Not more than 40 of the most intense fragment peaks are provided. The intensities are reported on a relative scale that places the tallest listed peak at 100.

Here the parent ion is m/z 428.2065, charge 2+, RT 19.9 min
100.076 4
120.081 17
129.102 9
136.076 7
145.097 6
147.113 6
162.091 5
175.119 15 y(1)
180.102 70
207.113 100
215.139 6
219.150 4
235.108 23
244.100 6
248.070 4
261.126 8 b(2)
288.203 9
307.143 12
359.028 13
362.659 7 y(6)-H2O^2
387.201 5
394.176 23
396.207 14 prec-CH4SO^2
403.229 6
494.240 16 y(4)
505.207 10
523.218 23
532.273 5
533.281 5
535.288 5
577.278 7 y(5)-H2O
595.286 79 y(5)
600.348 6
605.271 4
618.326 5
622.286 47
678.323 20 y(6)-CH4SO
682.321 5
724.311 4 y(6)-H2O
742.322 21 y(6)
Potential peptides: {"IM[+15.9949]TSMTR": "99%"}
Chemical formula: C33H62N10O12S2
Theoretical neutral mass: 854.3990 Da
Precursor error: -0.7 ppm
Matched intensity: 30%
Bond coverage: 4 of 6
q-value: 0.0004
Observed mass: 854.398 Da

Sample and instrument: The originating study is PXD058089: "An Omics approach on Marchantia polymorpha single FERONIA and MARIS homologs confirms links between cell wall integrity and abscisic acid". organism=Marchantia polymorpha. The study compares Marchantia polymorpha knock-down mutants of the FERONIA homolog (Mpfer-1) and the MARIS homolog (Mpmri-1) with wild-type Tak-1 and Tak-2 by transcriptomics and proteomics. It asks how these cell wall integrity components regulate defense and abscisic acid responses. Recorded for this sample: run type: fraction series; material: thallus with rhizoids; pooled conditions: Tak-1, Tak-2, Mpfer-1, Mpmri-1; extract: strong cation exchange fractionation; fraction: SCX fraction 6. Enzyme used for proteolysis: trypsin. Fragmentation: HCD; instrument: Q Exactive Plus.